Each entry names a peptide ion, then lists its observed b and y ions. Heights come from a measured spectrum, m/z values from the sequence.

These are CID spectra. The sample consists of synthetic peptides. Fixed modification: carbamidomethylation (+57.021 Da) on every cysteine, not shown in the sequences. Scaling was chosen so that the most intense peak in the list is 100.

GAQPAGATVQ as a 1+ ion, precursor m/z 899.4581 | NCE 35
• 753.389	100 (b9+)
• 643.341	78 (y7+)
• 654.321	20 (b8+)
• 553.273	17 (b7+)
• 771.400	15 (y8+)
• 475.251	3 (y5+)
• 425.214	2 (b5+)
• 482.236	2 (b6+)
• 354.177	1 (b4+)
• 418.230	1 (y4+)
• 842.437	1 (y9+)

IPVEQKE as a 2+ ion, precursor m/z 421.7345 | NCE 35
• 365.193	100 (y6++)
• 404.214	54 (y3+)
• 729.378	21 (y6+)
• 632.325	18 (y5+)
• 348.208	11 (b6++)
• 439.255	10 (b4+)
• 211.144	9 (b2+)
• 316.666	8 (y5++)
• 695.409	7 (b6+)
• 533.257	6 (y4+)
• 148.060	4 (y1+)
• 276.155	3 (y2+)
• 310.213	3 (b3+)
• 567.314	3 (b5+)

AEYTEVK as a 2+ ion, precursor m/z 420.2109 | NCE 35
• 639.335	100 (y5+)
• 201.087	39 (b2+)
• 476.271	11 (y4+)
• 246.181	6 (y2+)
• 364.150	4 (b3+)
• 375.224	3 (y3+)
• 594.241	3 (b5+)
• 320.171	2 (y5++)
• 693.309	2 (b6+)
• 768.377	2 (y6+)
• 147.113	1 (y1+)
• 465.198	1 (b4+)

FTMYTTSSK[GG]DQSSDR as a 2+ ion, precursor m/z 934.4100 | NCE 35
• 1123.497	100 (y9+)
• 1325.593	96 (y11+)
• 810.352	94 (y13++)
• 707.295	93 (y6+)
• 1224.545	92 (y10+)
• 1036.465	79 (y8+)
• 745.323	67 (b6+)
• 592.269	55 (y5+)
• 949.433	45 (y7+)
• 464.210	44 (y4+)
• 1276.551	41 (b10+)
• 1161.525	22 (b9+)
• 377.178	17 (y3+)
• 663.300	17 (y11++)
• 1404.610	16 (b11+)
• 543.227	15 (b4+)
• 1488.656	15 (y12+)
• 1693.701	14 (b14+)
• 746.325	10 (b12++)
• 380.164	9 (b3+)
• 612.776	9 (y10++)
• 860.876	8 (y14++)
• 1491.642	8 (b12+)
• 562.252	5 (y9++)
• 644.275	5 (b5+)
• 919.387	5 (b8+)
• 581.266	4 (b9++)
• 832.355	4 (b7+)
• 1619.697	4 (y13+)
• 290.146	3 (y2+)
• 518.736	3 (y8++)
• 1578.674	3 (b13+)
• 475.220	2 (y7++)
• 702.809	1 (b11++)
• 847.354	1 (b14++)

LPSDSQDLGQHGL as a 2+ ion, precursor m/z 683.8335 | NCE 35
• 618.286	100 (b12++)
• 627.291	99 (y12++)
• 628.294	77 (b6+)
• 589.775	43 (b11++)
• 624.346	40 (y6+)
• 743.321	34 (b7+)
• 511.262	26 (y5+)
• 739.373	23 (y7+)
• 1156.523	22 (y11+)
• 867.432	17 (y8+)
• 954.464	17 (y9+)
• 326.182	16 (y3+)
• 856.405	16 (b8+)
• 1069.491	16 (y10+)
• 578.765	14 (y11++)
• 1041.485	13 (b10+)
• 413.203	10 (b4+)
• 454.241	10 (y4+)
• 298.176	9 (b3+)
• 535.249	8 (y10++)
• 913.426	8 (b9+)
• 500.235	6 (b5+)
• 370.190	5 (y7++)
• 1178.544	5 (b11+)
• 211.144	4 (b2+)
• 312.677	4 (y6++)
• 1235.565	4 (b12+)
• 1253.576	4 (y12+)
• 434.220	3 (y8++)
• 477.736	3 (y9++)

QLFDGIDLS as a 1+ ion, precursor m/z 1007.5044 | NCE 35
• 902.462	100 (b8+)
• 789.378	39 (b7+)
• 674.351	27 (b6+)
• 766.362	18 (y7+)
• 504.266	9 (y5+)
• 619.293	9 (y6+)
• 561.267	4 (b5+)
• 389.218	2 (b3+)
• 879.446	1 (y8+)

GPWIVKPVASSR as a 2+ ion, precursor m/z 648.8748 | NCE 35
• 616.341	100 (y6+)
• 843.505	80 (y8+)
• 744.436	69 (y7+)
• 341.161	32 (b3+)
• 553.313	30 (b5+)
• 956.589	28 (y9+)
• 454.245	22 (b4+)
• 571.838	16 (y10++)
• 620.364	7 (y11++)
• 478.798	6 (y9++)
• 1142.668	5 (y10+)
• 420.220	3 (y4+)
• 519.289	3 (y5+)
• 681.408	2 (b6+)
• 948.567	2 (b9+)
• 1122.631	2 (b11+)
• 349.183	1 (y3+)
• 372.722	1 (y7++)
• 778.461	1 (b7+)
• 1035.599	1 (b10+)

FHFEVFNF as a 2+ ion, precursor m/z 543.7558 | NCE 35
• 921.425	100 (b7+)
• 807.382	76 (b6+)
• 427.198	64 (y3+)
• 526.266	61 (y4+)
• 660.314	57 (b5+)
• 280.129	46 (y2+)
• 461.216	46 (b7++)
• 166.086	22 (y1+)
• 561.246	12 (b4+)
• 285.135	7 (b2+)
• 802.377	7 (y6+)
• 470.222	4 (y7++)
• 404.195	3 (b6++)
• 432.203	3 (b3+)
• 655.309	2 (y5+)